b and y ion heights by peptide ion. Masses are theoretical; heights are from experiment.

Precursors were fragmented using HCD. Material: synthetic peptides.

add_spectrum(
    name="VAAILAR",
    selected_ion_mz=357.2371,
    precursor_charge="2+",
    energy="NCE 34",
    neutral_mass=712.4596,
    msms={175.119: (57, "y1"), 242.150: (23, "b3"), 246.156: (20, "y2"), 355.234: (4, "b4"), 359.240: (36, "y3"), 472.324: (100, "y4")}
)

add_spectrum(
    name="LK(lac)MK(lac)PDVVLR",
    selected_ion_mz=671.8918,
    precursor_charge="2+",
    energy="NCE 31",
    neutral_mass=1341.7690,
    msms={175.119: (39, "y1"), 288.203: (4, "y2"), 349.713: (1, "y6(2+)"), 387.271: (4, "y3"), 429.225: (2, "b6(2+)"), 445.248: (12, "b3"), 449.771: (3, "y7(2+)"), 486.340: (9, "y4"), 515.292: (7, "y8(2+)"), 528.294: (8, "b8(2+)"), 601.367: (4, "y5"), 615.350: (10, "y9(2+)"), 645.364: (3, "b4"), 698.420: (53, "y6"), 898.536: (20, "y7"), 956.512: (1, "b7"), 1029.576: (100, "y8"), 1055.581: (1, "b8")}
)

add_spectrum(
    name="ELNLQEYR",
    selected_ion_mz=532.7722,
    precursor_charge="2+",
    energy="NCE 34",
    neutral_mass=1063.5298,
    msms={175.119: (30, "y1"), 243.134: (67, "b2"), 298.145: (7, "y4(2+)"), 357.177: (7, "b3"), 467.225: (9, "y3"), 595.283: (100, "y4")}
)

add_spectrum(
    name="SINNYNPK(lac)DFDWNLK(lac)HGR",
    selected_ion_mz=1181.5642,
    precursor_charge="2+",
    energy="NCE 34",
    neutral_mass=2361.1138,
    msms={175.119: (28, "y1"), 201.123: (16, "b2"), 232.140: (33, "y2"), 315.166: (16, "b3"), 369.199: (40, "y3"), 429.209: (21, "b4"), 569.315: (29, "y4"), 592.273: (16, "b5"), 682.399: (21, "y5"), 796.442: (24, "y6"), 828.910: (26, "y12(2+)"), 982.522: (66, "y7"), 1097.549: (20, "y8"), 1244.617: (38, "y9"), 1359.644: (31, "y10"), 1559.760: (14, "y11"), 1656.813: (100, "y12"), 1770.856: (24, "y13")}
)

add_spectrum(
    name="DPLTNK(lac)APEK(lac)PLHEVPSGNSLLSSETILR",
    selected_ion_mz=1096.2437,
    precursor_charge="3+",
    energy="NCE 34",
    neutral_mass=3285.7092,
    msms={175.119: (26, "y1"), 213.087: (20, "b2"), 288.203: (4, "y2"), 326.171: (25, "b3"), 401.287: (2, "y3"), 427.219: (36, "b4"), 502.335: (5, "y4"), 541.262: (13, "b5"), 718.409: (6, "y6"), 737.399: (3, "y14(2+)"), 741.378: (25, "b6"), 805.441: (13, "y7"), 812.415: (21, "b7"), 907.470: (3, "b15(2+)"), 918.525: (11, "y8"), 919.984: (5, "y17(2+)"), 976.526: (5, "y18(2+)"), 1025.052: (10, "y19(2+)"), 1031.609: (4, "y9"), 1118.642: (5, "y10"), 1125.110: (8, "y20(2+)"), 1232.684: (3, "y11"), 1238.158: (43, "y22(2+)"), 1273.677: (22, "y23(2+)"), 1373.735: (5, "y24(2+)"), 1376.738: (7, "y13"), 1430.756: (10, "y25(2+)"), 1473.791: (100, "y14"), 1481.280: (7, "y26(2+)"), 1572.859: (18, "y15"), 1701.902: (13, "y16"), 1838.961: (9, "y17")}
)

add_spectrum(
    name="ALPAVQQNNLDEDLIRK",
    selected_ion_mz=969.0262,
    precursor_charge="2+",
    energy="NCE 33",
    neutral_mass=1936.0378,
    msms={147.113: (34, "y1"), 185.128: (13, "b2"), 282.181: (15, "b3"), 303.214: (10, "y2"), 353.218: (14, "b4"), 529.382: (15, "y4"), 644.409: (6, "y5"), 743.386: (9, "y12(2+)"), 773.452: (27, "y6"), 792.921: (13, "y13(2+)"), 876.966: (100, "y15(2+)"), 888.479: (18, "y7"), 1001.563: (10, "y8"), 1115.605: (18, "y9"), 1229.648: (33, "y10"), 1357.707: (36, "y11"), 1485.766: (51, "y12"), 1584.834: (15, "y13"), 1655.871: (8, "y14"), 1752.924: (10, "y15")}
)

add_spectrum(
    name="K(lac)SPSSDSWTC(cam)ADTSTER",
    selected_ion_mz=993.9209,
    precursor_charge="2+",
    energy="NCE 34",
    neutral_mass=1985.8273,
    msms={175.119: (70, "y1"), 288.155: (57, "b2"), 304.162: (15, "y2"), 385.208: (20, "b3"), 405.209: (12, "y3"), 492.241: (27, "y4"), 593.289: (100, "y5"), 708.316: (35, "y6"), 779.353: (55, "y7")}
)

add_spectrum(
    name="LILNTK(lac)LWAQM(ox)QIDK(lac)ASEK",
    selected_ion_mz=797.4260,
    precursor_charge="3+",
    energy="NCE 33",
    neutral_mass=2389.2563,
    msms={147.113: (70, "y1"), 227.175: (69, "b2"), 340.259: (12, "b3"), 363.187: (38, "y3"), 434.225: (17, "y4"), 633.306: (18, "y10(2+)"), 634.341: (17, "y5"), 749.368: (66, "y6"), 755.466: (19, "b6"), 862.452: (43, "y7"), 990.510: (51, "y8"), 1014.545: (100, "b16(2+)"), 1137.546: (24, "y9"), 1139.093: (15, "y18(2+)")}
)

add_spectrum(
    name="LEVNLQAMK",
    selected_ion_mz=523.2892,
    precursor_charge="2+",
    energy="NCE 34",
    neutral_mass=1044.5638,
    msms={147.113: (13, "y1"), 243.134: (78, "b2"), 278.153: (11, "y2"), 342.202: (3, "b3"), 349.190: (27, "y3"), 456.245: (3, "b4"), 466.747: (1, "y8(2+)"), 477.249: (19, "y4"), 569.329: (1, "b5"), 590.333: (22, "y5"), 704.376: (49, "y6"), 768.425: (1, "b7"), 803.444: (100, "y7"), 932.487: (36, "y8")}
)

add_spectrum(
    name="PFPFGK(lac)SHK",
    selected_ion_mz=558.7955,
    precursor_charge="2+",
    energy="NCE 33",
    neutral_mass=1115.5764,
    msms={147.113: (7, "y1"), 245.128: (28, "b2"), 284.172: (4, "y2"), 342.181: (1, "b3"), 371.204: (6, "y3"), 388.208: (3, "y6(2+)"), 436.735: (50, "y7(2+)"), 510.269: (7, "y8(2+)"), 628.341: (23, "y5"), 775.410: (20, "y6"), 872.462: (100, "y7"), 1019.531: (7, "y8")}
)

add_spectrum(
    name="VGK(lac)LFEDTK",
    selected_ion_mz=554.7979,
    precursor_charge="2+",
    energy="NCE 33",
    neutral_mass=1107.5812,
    msms={147.113: (40, "y1"), 157.097: (15, "b2"), 248.160: (62, "y2"), 357.213: (82, "b3"), 363.187: (27, "y3"), 470.297: (4, "b4"), 476.753: (9, "y7(2+)"), 492.230: (26, "y4"), 505.264: (13, "y8(2+)"), 617.366: (1, "b5"), 639.298: (81, "y5"), 746.408: (1, "b6"), 752.383: (100, "y6"), 952.499: (25, "y7"), 1009.520: (85, "y8")}
)

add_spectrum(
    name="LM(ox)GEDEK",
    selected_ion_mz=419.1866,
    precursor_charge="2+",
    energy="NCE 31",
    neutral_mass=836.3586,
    msms={147.113: (39, "y1"), 261.127: (35, "b2"), 276.155: (57, "y2"), 318.148: (4, "b3"), 362.645: (9, "y6(2+)"), 391.182: (23, "y3"), 447.191: (8, "b4"), 520.225: (9, "y4"), 562.218: (10, "b5"), 577.246: (100, "y5"), 724.282: (79, "y6")}
)

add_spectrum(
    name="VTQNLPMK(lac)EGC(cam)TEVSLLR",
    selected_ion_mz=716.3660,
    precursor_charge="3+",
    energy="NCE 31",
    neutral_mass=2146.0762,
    msms={175.119: (48, "y1"), 201.123: (76, "b2"), 244.663: (1, "y4(2+)"), 288.203: (19, "y2"), 401.287: (13, "y3"), 443.225: (84, "b4"), 488.319: (68, "y4"), 489.258: (1, "y8(2+)"), 492.763: (1, "b8(2+)"), 556.309: (73, "b5"), 587.388: (64, "y5"), 653.362: (6, "b6"), 665.810: (8, "b11(2+)"), 716.430: (100, "y6"), 747.868: (3, "y12(2+)"), 784.402: (11, "b7"), 817.478: (59, "y7"), 852.937: (1, "y14(2+)"), 909.958: (2, "y15(2+)"), 930.448: (1, "b16(2+)"), 973.987: (1, "y16(2+)"), 977.508: (1, "y8"), 984.518: (6, "b8"), 1034.530: (32, "y9"), 1330.613: (1, "b11")}
)